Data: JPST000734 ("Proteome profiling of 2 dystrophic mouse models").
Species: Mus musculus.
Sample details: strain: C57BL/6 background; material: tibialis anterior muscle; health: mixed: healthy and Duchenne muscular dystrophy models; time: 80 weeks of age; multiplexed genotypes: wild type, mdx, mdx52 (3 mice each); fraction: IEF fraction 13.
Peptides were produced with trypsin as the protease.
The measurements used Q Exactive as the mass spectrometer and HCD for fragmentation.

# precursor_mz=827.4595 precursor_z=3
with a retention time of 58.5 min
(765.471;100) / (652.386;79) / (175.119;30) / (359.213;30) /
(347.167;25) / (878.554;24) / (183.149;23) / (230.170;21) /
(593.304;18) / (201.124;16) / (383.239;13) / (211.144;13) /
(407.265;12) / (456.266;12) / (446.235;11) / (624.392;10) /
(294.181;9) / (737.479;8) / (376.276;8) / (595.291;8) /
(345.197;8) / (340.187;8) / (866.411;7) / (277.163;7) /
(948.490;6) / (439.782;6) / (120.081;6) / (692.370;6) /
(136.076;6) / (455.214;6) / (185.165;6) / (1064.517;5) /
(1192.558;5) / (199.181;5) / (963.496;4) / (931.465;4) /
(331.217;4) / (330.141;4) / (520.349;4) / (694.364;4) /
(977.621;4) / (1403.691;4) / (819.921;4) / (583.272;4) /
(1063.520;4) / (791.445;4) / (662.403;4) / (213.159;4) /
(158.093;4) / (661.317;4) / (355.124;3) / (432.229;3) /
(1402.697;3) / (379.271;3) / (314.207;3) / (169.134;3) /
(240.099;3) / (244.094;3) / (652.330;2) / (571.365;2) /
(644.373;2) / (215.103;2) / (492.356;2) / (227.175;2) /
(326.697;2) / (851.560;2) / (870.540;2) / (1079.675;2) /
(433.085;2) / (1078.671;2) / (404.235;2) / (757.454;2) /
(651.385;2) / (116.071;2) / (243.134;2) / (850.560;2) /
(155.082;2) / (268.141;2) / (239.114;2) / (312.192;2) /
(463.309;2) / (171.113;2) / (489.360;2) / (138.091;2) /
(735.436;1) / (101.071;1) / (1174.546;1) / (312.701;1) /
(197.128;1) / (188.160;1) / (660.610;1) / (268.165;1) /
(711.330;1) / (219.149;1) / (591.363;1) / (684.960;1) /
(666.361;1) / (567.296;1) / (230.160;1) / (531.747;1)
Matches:
  [TMT6plex]-EPPVLIVTPLEDQQVFVGDR [confident]
Modified residues: a TMT 6/10/11-plex tag on the N-terminus | Chemical formula: C110[13C]4H183N26[15N]O34 | Monoisotopic mass: 2479.3525 Da | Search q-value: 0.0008 | From protein: Myosin-binding protein C, fast-type (Mybpc2, Q5XKE0) | Residues: 338-357 | Taxon: Mus musculus | Neutral mass: 2479.357 Da
Identified fragments: 101.07: imm Q | 120.08: imm F | 158.09: y1-NH3 | 169.13: int(PV-CO) | 175.12: y1 | 183.15: int(PL-CO) | 185.17: int(VL-CO) | 197.13: int(PV) | 199.18: int(LI-CO) | 201.12: int(VT) | 211.14: int(PL) | 213.16: int(VL) | 227.18: int(LI) | 230.17: intact tag | 243.13: int(LE) | 244.09: int(DQ) | 294.18: int(PPV) | 312.19: int(TPL) | 314.21: int(IVT) | 330.14: y3-NH3 | 331.22: a1 | 340.19: int(PLE) | 347.17: y3 | 359.21: b1 | 407.27: int(PPVL) | 446.24: y4 | 455.21: int(PLED) | 456.27: b2 | 520.35: int(PPVLI) | 583.27: int(PLEDQ) | 593.30: y5 | 624.39: a4 | 652.39: b4 | 692.37: y6 | 711.33: int(PLEDQQ) | 737.48: a5 | 765.47: b5 | 850.56: a6 | 878.55: b6 | 931.47: y8-NH3 | 948.49: y8 | 977.62: b7 | 1063.52: y9 | 1064.52: y9 13C | 1078.67: b8 | 1079.68: b8 13C | 1174.55: y10-H2O | 1192.56: y10 | 1402.70: y12 | 1403.69: y12 13C